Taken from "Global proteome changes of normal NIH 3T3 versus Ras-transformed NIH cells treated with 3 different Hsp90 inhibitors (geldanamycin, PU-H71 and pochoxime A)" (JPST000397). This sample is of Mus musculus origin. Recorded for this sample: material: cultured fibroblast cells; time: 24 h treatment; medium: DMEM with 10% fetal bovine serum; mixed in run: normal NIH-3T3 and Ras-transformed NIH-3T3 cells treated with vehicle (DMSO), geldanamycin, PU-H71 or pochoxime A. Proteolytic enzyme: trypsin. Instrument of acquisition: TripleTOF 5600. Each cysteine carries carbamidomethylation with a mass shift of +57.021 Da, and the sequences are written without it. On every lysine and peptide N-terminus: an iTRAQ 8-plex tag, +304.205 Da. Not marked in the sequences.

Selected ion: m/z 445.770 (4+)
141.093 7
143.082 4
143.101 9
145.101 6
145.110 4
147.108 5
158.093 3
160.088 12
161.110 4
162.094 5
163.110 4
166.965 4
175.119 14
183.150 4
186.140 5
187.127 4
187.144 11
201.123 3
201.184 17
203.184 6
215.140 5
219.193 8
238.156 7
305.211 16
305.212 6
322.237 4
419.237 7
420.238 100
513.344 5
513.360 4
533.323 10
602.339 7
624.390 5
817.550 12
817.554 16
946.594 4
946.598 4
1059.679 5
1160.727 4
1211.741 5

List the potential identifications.
  DISTLEPLKR (confidence 99%)

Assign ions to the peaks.
y1-NH3 158.093, y1 175.119, int TL-CO 187.144, int IS 201.123, int TL 215.140, cleaved tag 305.212, b1 420.238, b2 533.323, b3-H2O 602.339, y8++ 624.390, y4 817.554, y5 946.598, y6 1059.679, y7 1160.727

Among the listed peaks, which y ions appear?
y1, y4, y5, y6, y7 and y8.

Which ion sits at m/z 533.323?
The ion b2 gives the peak at m/z 533.323; it corresponds to the first 2 residues (DI), charge 1+.